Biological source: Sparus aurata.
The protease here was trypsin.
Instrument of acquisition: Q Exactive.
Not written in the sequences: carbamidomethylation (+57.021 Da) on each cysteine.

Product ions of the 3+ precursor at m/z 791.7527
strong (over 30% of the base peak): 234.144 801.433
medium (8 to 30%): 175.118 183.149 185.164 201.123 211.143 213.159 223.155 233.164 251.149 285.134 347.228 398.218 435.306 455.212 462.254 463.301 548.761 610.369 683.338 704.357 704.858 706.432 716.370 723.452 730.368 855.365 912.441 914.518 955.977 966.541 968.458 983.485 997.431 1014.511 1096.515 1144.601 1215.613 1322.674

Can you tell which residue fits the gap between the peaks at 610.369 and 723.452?
A residue mass of 113.084, that of leucine or isoleucine (L/I), matches the observed gap of 113.083.

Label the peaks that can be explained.
183.149 [internal LP-CO]; 185.164 [a2]; 201.123 [internal IS]; 211.143 [internal LP]; 213.159 [b2]; 223.155 [internal LH-CO]; 234.144 [y2]; 251.149 [internal LH]; 285.134 [internal HF]; 347.228 [y3]; 398.218 [internal LHF]; 435.306 [a4]; 455.212 [internal PLED]; 462.254 [y4]; 463.301 [b4]; 610.369 [b5]; 683.338 [y18 3+]; 704.357 [y13 2+]; 704.858 [y13 2+ isotope]; 723.452 [b6]; 730.368 [b13 2+]; 801.433 [y7]; 914.518 [y8]; 955.977 [y17 2+]; 966.541 [b8]; 1322.674 [b12]

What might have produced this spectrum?
VLLHFIQDSPGDHLPLEDISK
Chance of being right: 99%